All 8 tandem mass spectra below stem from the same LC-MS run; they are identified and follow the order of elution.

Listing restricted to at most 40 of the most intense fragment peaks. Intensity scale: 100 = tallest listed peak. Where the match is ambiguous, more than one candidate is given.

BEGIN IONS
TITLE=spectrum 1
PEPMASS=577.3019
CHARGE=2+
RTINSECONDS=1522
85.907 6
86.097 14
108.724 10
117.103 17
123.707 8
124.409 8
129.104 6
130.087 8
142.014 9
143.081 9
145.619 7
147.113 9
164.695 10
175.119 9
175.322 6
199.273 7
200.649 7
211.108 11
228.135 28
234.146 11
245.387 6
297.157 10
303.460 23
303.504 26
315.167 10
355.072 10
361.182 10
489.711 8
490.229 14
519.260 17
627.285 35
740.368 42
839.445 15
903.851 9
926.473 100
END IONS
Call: VQSVIHEGER [0.99]
Error: +0.4 ppm
Matched intensity: 59%
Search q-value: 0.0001
Protein's organism: Drosophila melanogaster
Residues the ladder does not order: V1-Q2, G8-E9
Assigned peaks: 86.097: Imm-L/I, 175.119: y1, 211.108: b2-NH3, 228.135: b2, 297.157: b3-H2O, 315.167: b3, 361.182: y3, 490.229: y4, 519.260: y9-NH3 2+, 627.285: y5, 740.368: y6, 839.445: y7, 926.473: y8

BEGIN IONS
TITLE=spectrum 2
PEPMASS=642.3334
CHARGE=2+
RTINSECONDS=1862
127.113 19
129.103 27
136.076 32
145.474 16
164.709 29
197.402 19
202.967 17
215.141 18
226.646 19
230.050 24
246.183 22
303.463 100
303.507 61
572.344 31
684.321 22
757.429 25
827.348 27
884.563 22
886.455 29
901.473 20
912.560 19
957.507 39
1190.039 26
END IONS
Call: TPQAEANPLSQK [0.90]
Error: +0.4 ppm
Matched intensity: 23%
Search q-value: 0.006
Protein's organism: Drosophila melanogaster
Residues the ladder does not order: T1-Q3, A6-N7, P8-K12
Assigned peaks: 129.103: y1-H2O, 572.344: y5, 757.429: y7, 886.455: y8, 957.507: y9

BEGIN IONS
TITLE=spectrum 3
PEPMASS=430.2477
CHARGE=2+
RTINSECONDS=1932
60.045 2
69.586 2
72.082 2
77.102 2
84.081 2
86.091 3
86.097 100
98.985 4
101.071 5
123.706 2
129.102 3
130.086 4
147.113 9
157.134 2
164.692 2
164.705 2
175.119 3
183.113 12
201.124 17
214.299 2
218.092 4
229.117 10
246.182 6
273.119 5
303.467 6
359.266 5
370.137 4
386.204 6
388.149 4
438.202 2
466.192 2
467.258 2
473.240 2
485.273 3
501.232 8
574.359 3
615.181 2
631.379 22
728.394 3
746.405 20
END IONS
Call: LDGSQLVK [0.99]
Error: -0.3 ppm
Matched intensity: 80%
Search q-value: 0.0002
Residues the ladder does not order: S4-Q5
Assigned peaks: 60.045: Imm-S, 72.082: Imm-V, 84.081: Imm-K-NH3, 86.097: Imm-L/I, 101.071: Imm-Q, 129.102: y1-H2O, 130.086: y1-NH3, 147.113: y1, 201.124: a2, 229.117: b2, 246.182: y2, 273.119: internal GSQ, 359.266: y3, 386.204: internal GSQL, 388.149: internal DGSQ, 473.240: a5, 501.232: b5, 574.359: y5, 631.379: y6, 728.394: y7-H2O, 746.405: y7

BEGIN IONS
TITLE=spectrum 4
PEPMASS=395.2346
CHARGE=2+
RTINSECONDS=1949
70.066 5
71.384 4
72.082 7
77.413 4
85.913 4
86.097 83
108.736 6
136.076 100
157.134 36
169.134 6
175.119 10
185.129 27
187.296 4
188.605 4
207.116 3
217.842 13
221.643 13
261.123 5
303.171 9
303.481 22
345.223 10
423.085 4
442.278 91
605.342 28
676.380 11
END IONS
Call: LAYPVAR [0.99]
Error: +0.2 ppm
Matched intensity: 85%
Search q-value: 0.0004
Residues the ladder does not order: V5-A6
Assigned peaks: 70.066: Imm-P, 72.082: Imm-V, 86.097: Imm-L/I, 136.076: Imm-Y, 157.134: a2, 175.119: y1, 185.129: b2, 221.643: y4 2+, 261.123: internal YP, 303.171: y5 2+, 345.223: y3, 442.278: y4, 605.342: y5, 676.380: y6

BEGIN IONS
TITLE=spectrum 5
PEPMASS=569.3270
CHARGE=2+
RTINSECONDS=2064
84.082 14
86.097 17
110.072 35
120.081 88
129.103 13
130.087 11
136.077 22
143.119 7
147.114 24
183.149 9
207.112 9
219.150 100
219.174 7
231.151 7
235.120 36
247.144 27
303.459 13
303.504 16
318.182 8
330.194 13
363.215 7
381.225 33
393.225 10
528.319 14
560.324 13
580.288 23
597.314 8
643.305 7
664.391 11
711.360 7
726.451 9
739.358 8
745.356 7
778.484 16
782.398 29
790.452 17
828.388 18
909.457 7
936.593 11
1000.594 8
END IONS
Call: HPIGVM[+15.9949]LGAVK [0.90]
Error: +1.6 ppm
Matched intensity: 30%
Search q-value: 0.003
Protein's organism: Drosophila melanogaster
Residues the ladder does not order: G4-V10
Assigned peaks: 84.082: Imm-K-NH3, 86.097: Imm-L/I, 110.072: Imm-H, 129.103: y1-H2O, 130.087: y1-NH3, 147.114: y1, 235.120: b2, 330.194: b3-H2O, 560.324: precursor-H2O 2+, 726.451: y8-CH4SO, 790.452: y8, 936.593: y10-CH4SO, 1000.594: y10

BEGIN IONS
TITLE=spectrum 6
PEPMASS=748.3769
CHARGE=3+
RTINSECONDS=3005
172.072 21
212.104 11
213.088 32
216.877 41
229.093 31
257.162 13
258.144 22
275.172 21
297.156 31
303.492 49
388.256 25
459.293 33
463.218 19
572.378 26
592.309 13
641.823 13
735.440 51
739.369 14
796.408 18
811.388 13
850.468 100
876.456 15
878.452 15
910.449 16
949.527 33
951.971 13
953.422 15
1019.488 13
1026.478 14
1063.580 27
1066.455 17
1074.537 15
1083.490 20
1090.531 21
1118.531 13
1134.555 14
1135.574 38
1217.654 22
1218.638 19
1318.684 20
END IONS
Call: GNGLM[+15.9949]ADHLTGPNVDYLALQK [0.99]
Error: +1.6 ppm
Matched intensity: 54%
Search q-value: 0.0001
Residues the ladder does not order: G1-N2, L4-L9, Q20-K21
Assigned peaks: 172.072: b2, 212.104: internal PN, 229.093: b3, 257.162: y2-H2O, 258.144: y2-NH3, 275.172: y2, 388.256: y3, 459.293: y4, 463.218: b9 2+, 572.378: y5, 735.440: y6, 850.468: y7, 949.527: y8, 1019.488: b11-CH4SO, 1026.478: b10, 1063.580: y9, 1066.455: b11-NH3, 1083.490: b11, 1217.654: y11

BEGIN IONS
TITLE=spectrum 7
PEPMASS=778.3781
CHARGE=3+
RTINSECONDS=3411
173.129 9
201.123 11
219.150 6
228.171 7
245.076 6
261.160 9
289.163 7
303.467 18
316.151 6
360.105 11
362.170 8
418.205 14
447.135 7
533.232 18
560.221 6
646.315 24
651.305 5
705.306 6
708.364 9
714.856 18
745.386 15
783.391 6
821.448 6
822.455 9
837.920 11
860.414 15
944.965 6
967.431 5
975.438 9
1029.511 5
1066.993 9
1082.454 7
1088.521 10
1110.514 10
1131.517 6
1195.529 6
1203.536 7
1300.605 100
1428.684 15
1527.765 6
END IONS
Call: LSDEDVFVKPDLDDVIDENR [0.99]
Error: +2.3 ppm
Matched intensity: 76%
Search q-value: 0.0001
Protein's organism: Drosophila melanogaster
Residues the ladder does not order: P10-D11, N19-R20
Assigned peaks: 173.129: a2, 201.123: b2, 228.171: internal VK, 245.076: internal DE, 289.163: y2, 316.151: b3, 360.105: internal DED, 362.170: internal DVF, 418.205: y3, 447.135: internal SDED, 533.232: y4, 560.221: b5, 646.315: y5, 714.856: y12 2+, 745.386: y6, 837.920: y14 2+, 860.414: y7, 944.965: y16 2+, 975.438: y8, 1066.993: y18 2+, 1088.521: y9, 1110.514: y19 2+, 1300.605: y11, 1428.684: y12, 1527.765: y13

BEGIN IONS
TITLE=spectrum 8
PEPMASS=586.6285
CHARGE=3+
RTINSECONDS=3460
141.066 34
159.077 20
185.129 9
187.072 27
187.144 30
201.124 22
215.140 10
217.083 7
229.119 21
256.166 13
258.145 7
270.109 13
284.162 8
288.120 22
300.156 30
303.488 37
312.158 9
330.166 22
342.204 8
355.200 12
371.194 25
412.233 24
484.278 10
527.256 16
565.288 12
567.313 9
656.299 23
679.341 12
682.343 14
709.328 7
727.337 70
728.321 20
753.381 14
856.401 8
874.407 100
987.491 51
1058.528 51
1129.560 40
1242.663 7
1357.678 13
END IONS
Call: ADTLDLAALFAEDHQK [0.99]
Error: +0.3 ppm
Matched intensity: 85%
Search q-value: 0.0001
Protein's organism: Drosophila melanogaster
Residues the ladder does not order: A1-D2, H14-K16
Assigned peaks: 159.077: a2, 185.129: internal LA, 187.072: b2, 187.144: internal TL-CO, 201.124: internal LD-CO, 215.140: internal TL, 217.083: internal DT, 229.119: internal LD, 256.166: internal LAA, 258.145: y2-NH3, 270.109: b3-H2O, 288.120: b3, 300.156: internal DLA, 312.158: internal DTL-H2O, 330.166: internal DTL, 342.204: internal LDL, 371.194: internal DLAA, 412.233: y3, 527.256: y4, 565.288: y10 2+, 656.299: y5, 679.341: y12 2+, 682.343: b7-H2O, 709.328: y6-H2O, 727.337: y6, 753.381: b8-H2O, 856.401: y7-H2O, 874.407: y7, 987.491: y8, 1058.528: y9, 1129.560: y10, 1242.663: y11, 1357.678: y12

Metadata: The sample was obtained from Drosophila melanogaster. Protein cleavage by trypsin. The fragmentation method was HCD, and the measurements were made on Q Exactive HF.